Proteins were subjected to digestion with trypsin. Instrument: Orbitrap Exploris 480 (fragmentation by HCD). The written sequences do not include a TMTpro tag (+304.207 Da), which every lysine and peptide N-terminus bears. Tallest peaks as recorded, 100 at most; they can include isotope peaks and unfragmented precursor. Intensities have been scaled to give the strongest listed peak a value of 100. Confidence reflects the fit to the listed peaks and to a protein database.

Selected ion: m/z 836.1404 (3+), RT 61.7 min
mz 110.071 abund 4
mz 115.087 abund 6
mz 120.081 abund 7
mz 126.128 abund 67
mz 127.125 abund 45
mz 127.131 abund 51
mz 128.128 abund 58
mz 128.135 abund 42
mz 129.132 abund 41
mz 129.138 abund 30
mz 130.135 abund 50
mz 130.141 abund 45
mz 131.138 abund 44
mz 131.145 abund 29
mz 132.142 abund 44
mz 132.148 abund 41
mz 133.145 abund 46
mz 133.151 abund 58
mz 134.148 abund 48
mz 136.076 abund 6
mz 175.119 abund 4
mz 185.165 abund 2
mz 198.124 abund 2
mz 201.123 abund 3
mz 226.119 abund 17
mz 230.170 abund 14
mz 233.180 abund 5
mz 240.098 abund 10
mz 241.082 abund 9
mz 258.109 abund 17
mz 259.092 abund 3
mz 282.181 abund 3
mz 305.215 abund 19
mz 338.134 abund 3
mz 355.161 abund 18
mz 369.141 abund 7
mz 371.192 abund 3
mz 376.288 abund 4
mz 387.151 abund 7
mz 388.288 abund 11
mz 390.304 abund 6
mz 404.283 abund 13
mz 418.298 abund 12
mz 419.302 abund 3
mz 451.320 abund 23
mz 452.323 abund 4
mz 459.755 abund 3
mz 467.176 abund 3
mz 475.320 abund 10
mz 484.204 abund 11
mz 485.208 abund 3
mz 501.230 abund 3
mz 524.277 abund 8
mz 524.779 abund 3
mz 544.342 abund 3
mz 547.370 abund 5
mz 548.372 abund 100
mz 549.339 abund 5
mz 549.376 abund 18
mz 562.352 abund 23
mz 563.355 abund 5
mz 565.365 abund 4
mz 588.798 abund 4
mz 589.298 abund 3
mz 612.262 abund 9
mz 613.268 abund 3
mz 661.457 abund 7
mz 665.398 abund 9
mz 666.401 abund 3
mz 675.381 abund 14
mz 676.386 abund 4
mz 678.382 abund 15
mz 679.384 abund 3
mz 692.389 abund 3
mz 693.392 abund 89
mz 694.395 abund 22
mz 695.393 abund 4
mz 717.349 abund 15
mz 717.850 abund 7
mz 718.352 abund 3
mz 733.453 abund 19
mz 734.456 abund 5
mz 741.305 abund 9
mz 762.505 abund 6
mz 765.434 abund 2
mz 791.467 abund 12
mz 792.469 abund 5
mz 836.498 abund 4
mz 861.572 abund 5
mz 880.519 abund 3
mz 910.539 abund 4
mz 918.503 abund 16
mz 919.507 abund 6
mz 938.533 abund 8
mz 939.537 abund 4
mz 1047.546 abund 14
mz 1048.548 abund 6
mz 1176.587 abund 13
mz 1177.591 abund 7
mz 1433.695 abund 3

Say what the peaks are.
y1 451.32 | y2 548.37 | y3 661.46 | y4 762.51 | y5 861.57 | b1 404.28 | b2 475.32 | b3 562.35 | b4 693.39 | b6 918.50 | b7 1047.55 | b8 1176.59 | b10 1433.70 | b3-H2O 544.34 | b4-H2O 675.38 | a1 376.29 | a4 665.40 | internal-PQ-CO 198.12 | internal-VT 201.12 | internal-PQ 226.12 | internal-QE-H2O 240.10 | internal-EE-H2O 241.08 | internal-QE 258.11 | internal-EE 259.09 | internal-PQE 355.16 | internal-QEE-H2O 369.14 | internal-QEL 371.19 | internal-QEE 387.15 | internal-PQEE 484.20 | internal-PQEEQ 612.26 | internal-PQEEQE 741.31 | cleaved tag 305.22 | tag reporter 126.13 | tag reporter 127.13 | tag reporter 127.13 | tag reporter 128.13 | tag reporter 128.14 | tag reporter 129.13 | tag reporter 129.14 | tag reporter 130.14 | tag reporter 130.14 | tag reporter 131.14 | tag reporter 131.15 | tag reporter 132.14 | tag reporter 132.15 | tag reporter 133.15 | tag reporter 133.15 | tag reporter 134.15 | y1+i 452.32 | internal-PQEE+i 485.21 | y2+i 549.38 | b3+i 563.36 | internal-PQEEQ+i 613.27 | a4+i 666.40 | b4-H2O+i 676.39 | b4+i 694.40 | b4+2i 695.39 | b6+i 919.51 | b7+i 1048.55 | b8+i 1177.59

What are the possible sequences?
  VASMPQEEQELVVTIPK - 0.99

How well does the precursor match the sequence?
The calculated m/z equals 836.1409; accordingly, the error equals -0.6 ppm.